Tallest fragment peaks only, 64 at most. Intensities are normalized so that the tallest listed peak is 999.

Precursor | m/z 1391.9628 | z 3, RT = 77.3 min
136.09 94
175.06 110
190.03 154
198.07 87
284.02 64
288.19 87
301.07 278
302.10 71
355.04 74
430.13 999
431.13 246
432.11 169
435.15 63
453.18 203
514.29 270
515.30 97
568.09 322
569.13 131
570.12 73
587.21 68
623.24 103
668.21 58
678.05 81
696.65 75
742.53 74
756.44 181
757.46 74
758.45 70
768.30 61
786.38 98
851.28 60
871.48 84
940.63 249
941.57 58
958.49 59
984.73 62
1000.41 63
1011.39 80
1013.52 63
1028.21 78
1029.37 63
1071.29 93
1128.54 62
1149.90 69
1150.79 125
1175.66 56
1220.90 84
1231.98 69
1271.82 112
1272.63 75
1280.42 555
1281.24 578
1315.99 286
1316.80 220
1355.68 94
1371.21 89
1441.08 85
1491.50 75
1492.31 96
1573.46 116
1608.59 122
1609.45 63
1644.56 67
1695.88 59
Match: SSYDLGYTAAYTSYAPYGTSSSPANN(+0.98)EPEKEDLEPEIR
Match probability: 60%
Also possible: SSYDLGYTAAYTSYAPYGTSSSPAN(+0.98)NEPEKEDLEPEIR 25%
Taxon: Homo sapiens
Peak annotations, taking the likeliest candidate: Imm-Y = 136.09, y(1) or b(2) = 175.06, y(2) = 288.19, b(4)-H2O = 435.15, b(4) = 453.18, y(4) = 514.29, y(4) M+1 = 515.30, b(6) = 623.24, y(11)++ = 678.05, y(6) = 756.44, y(6) M+1 = 757.46, b(7)-H2O = 768.30, b(7) = 786.38, y(7) = 871.48, b(9) = 958.49, y(17)++ = 984.73, y(8) = 1000.41, b(10)-H2O = 1011.39, y(18)++ = 1028.21, y(19)++ = 1071.29, y(9) = 1128.54, y(21)++ = 1150.79, y(23)-H2O++ = 1271.82, y(23)++ = 1280.42, y(24)++ = 1315.99, y(26)++ = 1441.08, y(28)++ = 1573.46, y(29)++ = 1608.59, y(30)++ = 1644.56

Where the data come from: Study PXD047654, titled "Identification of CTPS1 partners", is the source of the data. Species of origin: Homo sapiens. Sample details: strain: HEK293T; material: cells; extract: GFP-Trap immunoprecipitate, on-bead tryptic digest. enzyme=trypsin. The fragmentation method was HCD, and the measurements were made on Orbitrap Fusion. Fragment masses are of low resolution, good to about 0.5 m/z.